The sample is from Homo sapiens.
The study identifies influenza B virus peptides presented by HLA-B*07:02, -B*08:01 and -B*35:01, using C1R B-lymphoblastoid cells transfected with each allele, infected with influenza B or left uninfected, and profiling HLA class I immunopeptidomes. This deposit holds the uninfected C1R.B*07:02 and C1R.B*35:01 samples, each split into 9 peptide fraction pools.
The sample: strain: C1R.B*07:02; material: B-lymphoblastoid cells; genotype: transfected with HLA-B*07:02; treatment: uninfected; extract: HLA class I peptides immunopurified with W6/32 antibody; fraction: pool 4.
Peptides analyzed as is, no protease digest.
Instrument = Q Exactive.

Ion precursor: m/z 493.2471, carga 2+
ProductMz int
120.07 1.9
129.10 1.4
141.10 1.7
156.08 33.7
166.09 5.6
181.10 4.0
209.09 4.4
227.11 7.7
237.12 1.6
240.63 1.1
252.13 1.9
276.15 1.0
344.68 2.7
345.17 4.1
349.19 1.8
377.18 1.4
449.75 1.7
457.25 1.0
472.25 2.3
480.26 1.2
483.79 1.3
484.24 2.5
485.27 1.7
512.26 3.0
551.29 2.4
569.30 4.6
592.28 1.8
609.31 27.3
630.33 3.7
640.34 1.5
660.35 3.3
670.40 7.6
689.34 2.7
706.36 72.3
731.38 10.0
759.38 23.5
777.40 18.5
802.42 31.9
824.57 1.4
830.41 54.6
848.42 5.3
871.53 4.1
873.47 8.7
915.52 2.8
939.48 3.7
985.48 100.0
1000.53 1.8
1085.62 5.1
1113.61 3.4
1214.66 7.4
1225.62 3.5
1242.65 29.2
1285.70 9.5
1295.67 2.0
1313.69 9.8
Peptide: (pyro)-QPAPPREAH, probability 99%
Molecular formula: C43H64N14O13; Precursor error: +1.9 ppm; Matched intensity: 75%; Bond coverage: 7 of 8; From protein: Large ribosomal subunit protein eL21 (RPL21, P46778); Position in protein: 131-139; Species: Homo sapiens; Precursor neutral mass: 984.480 Da; Stretches of unproven order: Q1-P2
Peak assignments:
mz,ion
156.08,y1
181.10,a2
209.09,b2
227.11,y2
252.13,a3
344.68,y6-H2O^2+
345.17,y6-NH3^2+
349.19,a4
377.18,b4
480.26,int. PPRE
484.24,prec-H2O^2+
512.26,y4
551.29,int. PPREA
592.28,y5-NH3
609.31,y5
630.33,b6
689.34,y6-NH3
706.36,y6
731.38,a7
759.38,b7
777.40,y7
802.42,a8
830.41,b8
985.48,prec